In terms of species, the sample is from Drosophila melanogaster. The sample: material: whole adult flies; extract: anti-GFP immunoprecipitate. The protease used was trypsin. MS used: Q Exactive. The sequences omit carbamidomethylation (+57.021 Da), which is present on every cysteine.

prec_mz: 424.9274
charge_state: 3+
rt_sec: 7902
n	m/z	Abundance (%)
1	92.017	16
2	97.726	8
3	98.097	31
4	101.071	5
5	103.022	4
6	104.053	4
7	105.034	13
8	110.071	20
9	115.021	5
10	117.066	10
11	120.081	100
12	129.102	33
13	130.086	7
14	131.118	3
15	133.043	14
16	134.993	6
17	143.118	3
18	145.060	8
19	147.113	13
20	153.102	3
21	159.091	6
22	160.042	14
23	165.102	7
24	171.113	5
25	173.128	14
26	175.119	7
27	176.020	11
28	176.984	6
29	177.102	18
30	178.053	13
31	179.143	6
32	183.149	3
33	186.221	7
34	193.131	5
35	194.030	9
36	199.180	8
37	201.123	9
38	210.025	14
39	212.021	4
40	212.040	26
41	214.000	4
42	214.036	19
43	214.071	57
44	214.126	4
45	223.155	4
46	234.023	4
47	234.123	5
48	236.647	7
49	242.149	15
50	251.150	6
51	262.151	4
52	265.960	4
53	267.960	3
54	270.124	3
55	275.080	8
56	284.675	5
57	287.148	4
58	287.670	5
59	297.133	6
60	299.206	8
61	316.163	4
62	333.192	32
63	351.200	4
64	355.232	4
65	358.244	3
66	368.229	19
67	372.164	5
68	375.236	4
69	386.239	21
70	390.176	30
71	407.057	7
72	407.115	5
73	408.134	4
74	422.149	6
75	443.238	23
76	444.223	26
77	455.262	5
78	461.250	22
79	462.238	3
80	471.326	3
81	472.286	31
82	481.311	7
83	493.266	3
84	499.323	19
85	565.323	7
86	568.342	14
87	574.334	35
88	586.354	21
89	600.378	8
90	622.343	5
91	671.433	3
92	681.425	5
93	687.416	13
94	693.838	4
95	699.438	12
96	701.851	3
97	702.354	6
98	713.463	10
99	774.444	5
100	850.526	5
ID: KGISLSLIQWK - 0.99
PTMs: none
Chemical formula: C60H101N15O15
Calculated mass: 1271.7602 Da
Precursor error: +0.2 ppm
Share of listed intensity explained: 33%
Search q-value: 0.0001
Protein: RNA polymerase II transcriptional coactivator (Ssb-c31a, Q9VLR5)
Location: 85-95
Neutral mass: 1271.760 Da
Identified fragments:
mz,ion
147.113,y1+
333.192,y2+
461.250,y3+
574.334,y4+
287.670,y4++
687.416,y5+
774.444,y6+
299.206,b3+
386.239,b4+
499.323,b5+
586.354,b6+
699.438,b7+
129.102,y1-H2O+
130.086,y1-NH3+
316.163,y2-NH3+
443.238,y3-H2O+
444.223,y3-NH3+
368.229,b4-H2O+
481.311,b5-H2O+
568.342,b6-H2O+
284.675,b6-H2O++
681.425,b7-H2O+
358.244,a4+
471.326,a5+
355.232,internal-LIQ
101.071,immonium Q
159.091,immonium W
Probable second peptide in the scan: SGFCNFMHLKPISR (4+, m/z 424.21): b2+ 145.060, y1+ 175.119, y2+ 262.151, y3+ 375.236, y4+ 472.286, y5+ 600.378, y6+ 713.463, y7+ 850.526